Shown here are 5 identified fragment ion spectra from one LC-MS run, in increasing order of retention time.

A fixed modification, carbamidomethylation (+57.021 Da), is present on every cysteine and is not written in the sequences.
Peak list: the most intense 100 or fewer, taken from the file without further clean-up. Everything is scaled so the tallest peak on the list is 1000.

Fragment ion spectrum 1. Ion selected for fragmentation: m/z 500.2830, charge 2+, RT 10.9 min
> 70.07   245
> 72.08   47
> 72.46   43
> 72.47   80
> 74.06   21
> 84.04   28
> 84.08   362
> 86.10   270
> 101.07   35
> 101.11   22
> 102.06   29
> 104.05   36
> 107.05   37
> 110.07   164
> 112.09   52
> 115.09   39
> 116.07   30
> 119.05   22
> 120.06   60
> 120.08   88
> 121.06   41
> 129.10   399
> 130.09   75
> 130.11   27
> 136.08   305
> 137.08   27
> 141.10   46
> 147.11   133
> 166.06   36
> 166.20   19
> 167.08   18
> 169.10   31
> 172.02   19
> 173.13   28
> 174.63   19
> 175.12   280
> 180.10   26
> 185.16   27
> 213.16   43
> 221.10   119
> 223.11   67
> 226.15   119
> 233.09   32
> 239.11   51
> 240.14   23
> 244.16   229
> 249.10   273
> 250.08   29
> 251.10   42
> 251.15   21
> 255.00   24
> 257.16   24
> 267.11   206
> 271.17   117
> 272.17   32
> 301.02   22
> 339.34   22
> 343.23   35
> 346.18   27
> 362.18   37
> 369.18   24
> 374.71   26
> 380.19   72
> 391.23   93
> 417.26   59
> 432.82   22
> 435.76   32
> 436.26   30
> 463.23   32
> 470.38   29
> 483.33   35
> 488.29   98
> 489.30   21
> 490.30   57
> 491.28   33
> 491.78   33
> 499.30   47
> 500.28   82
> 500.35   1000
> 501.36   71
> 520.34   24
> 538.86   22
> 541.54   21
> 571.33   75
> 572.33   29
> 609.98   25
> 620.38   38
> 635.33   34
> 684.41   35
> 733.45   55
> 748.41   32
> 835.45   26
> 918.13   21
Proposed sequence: EHLTKFPK
How sure: almost certain
Identified fragments: [(70.07, "P immonium"), (74.06, "T immonium"), (84.04, "E-18 immonium"), (84.08, "K-17 immonium"), (86.10, "L/I immonium"), (101.11, "K immonium"), (102.06, "a1"), (110.07, "H immonium"), (120.08, "F immonium"), (129.10, "y1-18"), (130.09, "y1-17"), (130.11, "y1-18 iso1"), (147.11, "y1"), (226.15, "y2-18"), (239.11, "a2"), (244.16, "y2"), (249.10, "b2-18"), (267.11, "b2"), (343.23, "int(LTK)"), (362.18, "b3-18"), (380.19, "b3"), (391.23, "y3"), (435.76, "y7(2+)"), (436.26, "y7(2+) iso1"), (463.23, "b4-18"), (490.30, "int(LTKF)"), (620.38, "y5"), (733.45, "y6"), (835.45, "b7-18")]

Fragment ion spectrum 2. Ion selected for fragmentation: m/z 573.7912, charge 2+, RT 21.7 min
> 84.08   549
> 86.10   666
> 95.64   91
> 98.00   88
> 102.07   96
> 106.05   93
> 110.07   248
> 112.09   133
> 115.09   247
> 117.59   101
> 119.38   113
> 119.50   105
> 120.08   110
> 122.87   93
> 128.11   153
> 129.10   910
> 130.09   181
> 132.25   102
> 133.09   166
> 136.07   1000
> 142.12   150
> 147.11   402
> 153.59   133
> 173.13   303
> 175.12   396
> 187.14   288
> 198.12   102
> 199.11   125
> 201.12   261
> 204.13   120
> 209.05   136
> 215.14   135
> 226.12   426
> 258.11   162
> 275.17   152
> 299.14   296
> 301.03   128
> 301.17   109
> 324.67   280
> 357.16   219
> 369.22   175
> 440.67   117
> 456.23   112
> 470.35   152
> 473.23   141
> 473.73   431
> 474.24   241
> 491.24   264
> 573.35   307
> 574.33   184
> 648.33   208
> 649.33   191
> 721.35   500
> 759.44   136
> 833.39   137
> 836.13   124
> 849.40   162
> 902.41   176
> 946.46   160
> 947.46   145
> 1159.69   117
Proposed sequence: VTPQMVDQTK
How sure: almost certain
Identified fragments: [(84.08, "K-17 immonium"), (129.10, "y1-18"), (130.09, "y1-17"), (147.11, "y1"), (173.13, "a2"), (201.12, "b2"), (357.16, "int(PQM)"), (473.23, "y4-18"), (473.73, "y8(2+)"), (474.24, "y8(2+) iso1"), (491.24, "y4"), (721.35, "y6"), (849.40, "y7"), (946.46, "y8"), (947.46, "y8 iso1")]

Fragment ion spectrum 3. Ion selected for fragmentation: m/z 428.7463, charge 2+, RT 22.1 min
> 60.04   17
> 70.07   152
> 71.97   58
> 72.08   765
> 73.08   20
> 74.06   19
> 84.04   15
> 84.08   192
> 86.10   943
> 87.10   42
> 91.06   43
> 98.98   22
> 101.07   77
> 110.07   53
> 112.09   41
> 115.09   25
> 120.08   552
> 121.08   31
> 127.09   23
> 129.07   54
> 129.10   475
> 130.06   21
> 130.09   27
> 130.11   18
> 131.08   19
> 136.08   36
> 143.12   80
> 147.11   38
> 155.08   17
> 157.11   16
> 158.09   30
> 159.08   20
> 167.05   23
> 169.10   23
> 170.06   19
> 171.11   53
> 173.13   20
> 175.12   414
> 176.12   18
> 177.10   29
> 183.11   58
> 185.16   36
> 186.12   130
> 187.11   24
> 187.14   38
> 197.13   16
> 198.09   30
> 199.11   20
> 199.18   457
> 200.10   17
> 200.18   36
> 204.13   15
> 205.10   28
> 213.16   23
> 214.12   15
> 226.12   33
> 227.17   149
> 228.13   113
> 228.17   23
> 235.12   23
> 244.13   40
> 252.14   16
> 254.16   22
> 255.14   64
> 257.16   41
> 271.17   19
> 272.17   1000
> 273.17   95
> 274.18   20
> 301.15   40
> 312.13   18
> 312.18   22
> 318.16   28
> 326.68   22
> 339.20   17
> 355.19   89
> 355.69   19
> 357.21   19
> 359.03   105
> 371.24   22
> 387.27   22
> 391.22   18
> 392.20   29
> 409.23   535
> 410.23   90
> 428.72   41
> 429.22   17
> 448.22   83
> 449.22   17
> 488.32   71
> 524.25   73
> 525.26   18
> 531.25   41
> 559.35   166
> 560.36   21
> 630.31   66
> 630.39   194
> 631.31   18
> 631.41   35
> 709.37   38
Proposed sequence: IIVSGDPR
How sure: highly likely
Identified fragments: [(60.04, "S immonium"), (70.07, "P immonium"), (72.08, "V immonium"), (73.08, "V immonium iso1"), (86.10, "L/I immonium"), (87.10, "L/I immonium iso1"), (112.09, "R-17 immonium"), (157.11, "y1-18"), (158.09, "y1-17"), (169.10, "int(VS-18)"), (175.12, "y1"), (176.12, "y1 iso1"), (185.16, "int(IV-28)"), (187.11, "int(VS)"), (199.18, "a2"), (200.18, "a2 iso1"), (213.16, "int(IV)"), (226.12, "int(VSG-18)"), (227.17, "b2"), (228.17, "b2 iso1"), (244.13, "int(VSG)"), (254.16, "y2-18"), (255.14, "y2-17"), (272.17, "y2"), (273.17, "y2 iso1"), (357.21, "int(IVSG)"), (531.25, "y5")]
Probably mixed in: GAVAATIVR (2+), giving b2 129.07, b3 228.13, y2 274.18, y3 387.27, y4 488.32, y5 559.35, y6 630.39

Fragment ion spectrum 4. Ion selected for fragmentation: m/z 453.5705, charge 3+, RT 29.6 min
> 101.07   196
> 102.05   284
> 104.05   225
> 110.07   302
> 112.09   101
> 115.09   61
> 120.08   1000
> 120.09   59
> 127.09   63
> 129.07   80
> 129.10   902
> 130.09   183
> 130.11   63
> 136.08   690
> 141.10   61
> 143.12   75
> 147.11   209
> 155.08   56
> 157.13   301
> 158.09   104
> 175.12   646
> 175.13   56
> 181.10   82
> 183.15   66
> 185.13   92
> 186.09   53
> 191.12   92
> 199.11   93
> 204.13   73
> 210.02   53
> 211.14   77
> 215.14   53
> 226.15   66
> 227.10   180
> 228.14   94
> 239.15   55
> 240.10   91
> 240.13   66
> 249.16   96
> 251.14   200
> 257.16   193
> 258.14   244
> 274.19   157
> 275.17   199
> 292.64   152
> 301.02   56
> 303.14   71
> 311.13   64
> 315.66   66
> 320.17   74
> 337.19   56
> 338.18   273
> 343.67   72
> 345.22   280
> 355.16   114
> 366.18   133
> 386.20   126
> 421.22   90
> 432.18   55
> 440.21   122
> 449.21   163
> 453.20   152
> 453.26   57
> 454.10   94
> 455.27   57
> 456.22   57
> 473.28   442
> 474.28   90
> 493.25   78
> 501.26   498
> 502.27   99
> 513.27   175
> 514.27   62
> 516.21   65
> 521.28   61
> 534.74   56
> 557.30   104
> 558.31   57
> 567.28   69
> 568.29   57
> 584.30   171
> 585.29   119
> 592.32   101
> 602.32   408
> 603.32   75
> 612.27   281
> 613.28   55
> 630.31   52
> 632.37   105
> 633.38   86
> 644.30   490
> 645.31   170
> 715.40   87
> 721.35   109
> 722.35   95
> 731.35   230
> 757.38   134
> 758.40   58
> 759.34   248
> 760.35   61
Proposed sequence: KPETGMIEQAVR
How sure: highly likely
Identified fragments: [(101.07, "Q immonium"), (102.05, "E immonium"), (104.05, "M immonium"), (112.09, "R-17 immonium"), (158.09, "y1-17"), (175.12, "y1"), (226.15, "b2"), (257.16, "y2-17"), (274.19, "y2"), (337.19, "b3-18"), (345.22, "y3"), (455.27, "y4-18"), (473.28, "y4"), (474.28, "y4 iso1"), (513.27, "b5"), (514.27, "b5 iso1"), (567.28, "y10(2+)"), (585.29, "y5-17"), (602.32, "y5"), (603.32, "y5 iso1"), (644.30, "b6"), (645.31, "b6 iso1"), (715.40, "y6"), (757.38, "b7")]

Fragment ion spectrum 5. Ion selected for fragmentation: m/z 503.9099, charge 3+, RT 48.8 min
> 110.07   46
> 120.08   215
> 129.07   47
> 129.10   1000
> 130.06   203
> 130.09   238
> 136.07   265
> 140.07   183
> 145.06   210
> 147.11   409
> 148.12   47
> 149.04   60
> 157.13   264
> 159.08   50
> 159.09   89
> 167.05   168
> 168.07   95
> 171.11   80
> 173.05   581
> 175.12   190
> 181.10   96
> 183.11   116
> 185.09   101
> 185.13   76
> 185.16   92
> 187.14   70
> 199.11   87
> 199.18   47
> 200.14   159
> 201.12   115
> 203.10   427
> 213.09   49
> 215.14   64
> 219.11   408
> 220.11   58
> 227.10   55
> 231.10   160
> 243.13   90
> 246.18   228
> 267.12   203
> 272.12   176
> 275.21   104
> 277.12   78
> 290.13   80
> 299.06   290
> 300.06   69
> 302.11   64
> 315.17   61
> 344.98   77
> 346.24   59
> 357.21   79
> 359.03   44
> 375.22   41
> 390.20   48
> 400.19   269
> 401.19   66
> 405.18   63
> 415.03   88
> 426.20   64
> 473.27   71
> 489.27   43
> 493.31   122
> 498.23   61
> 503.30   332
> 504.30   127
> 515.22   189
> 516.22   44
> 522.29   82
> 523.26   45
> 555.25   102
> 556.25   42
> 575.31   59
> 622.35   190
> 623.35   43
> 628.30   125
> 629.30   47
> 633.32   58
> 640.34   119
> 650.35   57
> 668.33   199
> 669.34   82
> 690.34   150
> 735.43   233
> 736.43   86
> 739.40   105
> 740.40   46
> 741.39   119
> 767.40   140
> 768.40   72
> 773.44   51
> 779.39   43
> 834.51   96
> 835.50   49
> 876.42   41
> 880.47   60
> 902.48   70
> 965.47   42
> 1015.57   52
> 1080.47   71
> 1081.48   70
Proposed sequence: TEAKDWEQFEVK
How sure: almost certain
Identified fragments: [(120.08, "F immonium"), (129.10, "y1-18"), (130.09, "y1-17"), (147.11, "y1"), (148.12, "y1 iso1"), (159.09, "W immonium"), (203.10, "a2"), (213.09, "b2-18"), (231.10, "b2"), (246.18, "y2"), (357.21, "y3-18"), (375.22, "y3"), (390.20, "y6(2+)"), (498.23, "parent-17(3+)"), (522.29, "y4"), (633.32, "y5-17"), (650.35, "y5"), (779.39, "y6"), (965.47, "y7")]

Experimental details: The biological source of the sample is Nitrospira moscoviensis. Recorded for this sample: run type: fraction series; strain: M-1; genome: NZ_CP011801.1; material: cells; medium: NOB mineral salts medium with nitrite; setting: membrane bioreactor, steady state; extract: soluble protein fraction, high pH reversed-phase fractionated; fraction: high pH fraction 3. Proteins were proteolysed with trypsin. Mass spectrometer used: Q Exactive.